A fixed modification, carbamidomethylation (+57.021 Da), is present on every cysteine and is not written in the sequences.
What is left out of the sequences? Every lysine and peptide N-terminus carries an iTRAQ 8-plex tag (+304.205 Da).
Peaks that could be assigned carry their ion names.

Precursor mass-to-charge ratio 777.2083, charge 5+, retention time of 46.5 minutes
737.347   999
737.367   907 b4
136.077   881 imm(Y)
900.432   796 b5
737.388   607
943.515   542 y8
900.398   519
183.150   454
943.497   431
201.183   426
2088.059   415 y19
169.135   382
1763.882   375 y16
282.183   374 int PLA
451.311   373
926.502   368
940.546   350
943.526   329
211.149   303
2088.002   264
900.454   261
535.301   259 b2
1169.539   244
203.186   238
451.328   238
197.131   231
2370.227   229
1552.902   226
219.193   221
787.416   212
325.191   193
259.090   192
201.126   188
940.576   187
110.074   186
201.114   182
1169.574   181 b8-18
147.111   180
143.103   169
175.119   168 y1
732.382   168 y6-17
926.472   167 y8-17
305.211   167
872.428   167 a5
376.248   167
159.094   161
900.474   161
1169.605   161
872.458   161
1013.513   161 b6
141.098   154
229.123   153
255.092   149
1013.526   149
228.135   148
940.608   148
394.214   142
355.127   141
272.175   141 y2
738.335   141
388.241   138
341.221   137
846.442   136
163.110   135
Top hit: TESDYLSSVVQPLAPVQGGEFSTLEPPSFSRPR [very likely]
Monoisotopic mass: 3880.9790 Da; Error: +6.7 ppm; Intensity explained: 32%; Residues whose order the peaks leave open: T1-E2, S3-D4, S7-A14, P15-Q17, G18-E25, P26-R31

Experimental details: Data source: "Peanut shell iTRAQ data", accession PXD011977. Source organism: Arachis hypogaea. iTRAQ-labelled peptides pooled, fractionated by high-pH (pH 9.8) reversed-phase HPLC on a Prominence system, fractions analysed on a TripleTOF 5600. The sample: run type: fraction series; material: shell; extract: high-pH reversed-phase peptide fraction; itraq channels: mixed treatment conditions. Proteins were proteolysed with trypsin. The experiment used TripleTOF 5600 as its mass spectrometer.